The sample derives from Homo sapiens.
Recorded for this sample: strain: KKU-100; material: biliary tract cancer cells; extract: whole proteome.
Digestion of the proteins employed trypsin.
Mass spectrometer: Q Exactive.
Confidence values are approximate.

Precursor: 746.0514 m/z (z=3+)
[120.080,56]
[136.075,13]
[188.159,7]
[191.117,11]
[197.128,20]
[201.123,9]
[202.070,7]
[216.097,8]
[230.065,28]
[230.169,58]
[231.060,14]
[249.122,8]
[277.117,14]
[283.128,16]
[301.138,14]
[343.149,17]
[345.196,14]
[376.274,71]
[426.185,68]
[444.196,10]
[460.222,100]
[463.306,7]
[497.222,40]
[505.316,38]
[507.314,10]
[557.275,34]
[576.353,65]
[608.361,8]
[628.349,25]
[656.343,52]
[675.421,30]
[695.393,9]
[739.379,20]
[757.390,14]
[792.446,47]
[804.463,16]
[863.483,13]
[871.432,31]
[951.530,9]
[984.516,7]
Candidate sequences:
1) [+229.1629]-DDPVTNLN[+0.9840]N[+0.9840]AFEVAEK[+229.1629], 0.90
Mods: a TMT 6/10/11-plex tag on the N-terminus, deamidation on N8, deamidation on N9 and a TMT 6/10/11-plex tag on K16
Formula: C92[13C]8H156N20[15N]2O35
Calculated mass: 2235.1313 Da
Error: +0.5 ppm
Cleavages seen: 13 of 15
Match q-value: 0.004
From protein: Alpha-actinin-4 (ACTN4, O43707)
Residues: 218-233
Species: Homo sapiens
Order not shown by the fragments: N8-A10
Interpreted peaks:
m/z 120.080: immonium F
m/z 197.128: int(PV)
m/z 201.123: int(VT)
m/z 216.097: int(TN)
m/z 230.169: whole tag
m/z 231.060: int(N[+0.9840]N[+0.9840])
m/z 249.122: int(FE-28)
m/z 277.117: int(FE)
m/z 345.196: b1
m/z 376.274: y1
m/z 460.222: b2
m/z 505.316: y2
m/z 557.275: b3
m/z 576.353: y3
m/z 628.349: a4
m/z 656.343: b4
m/z 675.421: y4
m/z 739.379: b5-18
m/z 757.390: b5
m/z 804.463: y5
m/z 871.432: b6
m/z 951.530: y6
m/z 984.516: b7